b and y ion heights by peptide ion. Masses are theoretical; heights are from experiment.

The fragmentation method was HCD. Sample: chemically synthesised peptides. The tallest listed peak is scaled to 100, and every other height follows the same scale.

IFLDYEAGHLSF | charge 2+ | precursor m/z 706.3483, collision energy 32
166.0863 11 y1
253.1183 8 y2
261.1598 100 b2
366.2024 1 y3
374.2438 5 b3
489.2708 7 b4
503.2613 18 y4
523.7507 1 b9²⁺
560.2827 18 y5
631.3198 23 y6
760.3624 15 y7
923.4258 26 y8
1038.4528 38 y9
1046.4941 9 b9
1151.5367 43 y10
1159.5782 1 b10
1298.6052 12 y11

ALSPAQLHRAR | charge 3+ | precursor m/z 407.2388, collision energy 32
175.1190 11 y1
185.1284 20 b2
246.1561 4 y2
270.1617 2 y4²⁺
272.1605 3 b3
326.7037 3 y5²⁺
390.7330 11 y6²⁺
402.2572 1 y3
426.2516 31 y7²⁺
474.7780 67 y8²⁺
518.2939 100 y9²⁺
539.3161 4 y4
574.8360 6 y10²⁺
652.4001 2 y5
780.4587 1 y6
851.4958 2 y7

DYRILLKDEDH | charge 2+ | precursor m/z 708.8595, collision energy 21
156.0768 39 y1
271.1037 7 y2
400.1463 8 y3
435.1987 2 b3
515.1732 8 y4
569.8144 2 y9²⁺
631.3248 17 b10²⁺
643.2682 4 y5
651.3461 100 y10²⁺
661.3668 4 b5
756.3522 2 y6
774.4509 5 b6
902.5458 5 b7
1017.5728 6 b8
1146.6154 5 b9
1261.6423 18 b10

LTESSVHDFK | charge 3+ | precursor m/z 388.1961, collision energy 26
147.1128 17 y1
215.1390 23 b2
273.6372 6 y4²⁺
294.1812 83 y2
323.1714 4 y5²⁺
366.6874 5 y6²⁺
409.2082 19 y3
410.2034 35 y7²⁺
474.7247 30 y8²⁺
525.2485 71 y9²⁺
546.2671 40 y4
645.3355 13 y5
732.3675 28 y6
819.3995 100 y7
948.4421 7 y8

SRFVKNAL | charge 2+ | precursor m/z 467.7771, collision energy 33
132.1019 25 y1
203.1390 29 y2
244.1404 17 b2
309.6897 9 b5²⁺
317.1819 5 y3
366.7112 79 b6²⁺
391.2088 20 b3
402.2298 72 b7²⁺
445.2769 47 y4
490.2773 79 b4
544.3453 1 y5
618.3722 100 b5
691.4138 2 y6
732.4152 25 b6
803.4523 7 b7

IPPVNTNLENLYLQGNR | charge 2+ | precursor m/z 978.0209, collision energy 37
175.1190 19 y1
211.1441 29 b2
289.1619 4 y2
308.1969 7 b3
346.1833 27 y3
407.2653 4 b4
474.2419 23 y4
521.3082 2 b5
587.3260 28 y5
667.3466 1 y11²⁺
736.3988 7 b7
750.3893 37 y6
863.4734 25 y7
872.9525 5 y15²⁺
921.4789 100 y16²⁺
977.5163 54 y8
978.5255 18 b9
1092.5684 5 b10
1106.5588 51 y9
1219.6429 36 y10
1333.6859 36 y11
1368.7158 1 b12
1434.7335 32 y12
1548.7765 43 y13
1647.8448 17 y14
1744.8977 68 y15
1841.9504 2 y16

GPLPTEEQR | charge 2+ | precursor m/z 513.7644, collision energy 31
155.0815 40 b2
175.1190 2 y1
268.1656 8 b3
303.1775 5 y2
380.1852 30 y6²⁺
432.2201 2 y3
561.2627 5 y4
662.3104 12 y5
759.3632 100 y6
872.4472 10 y7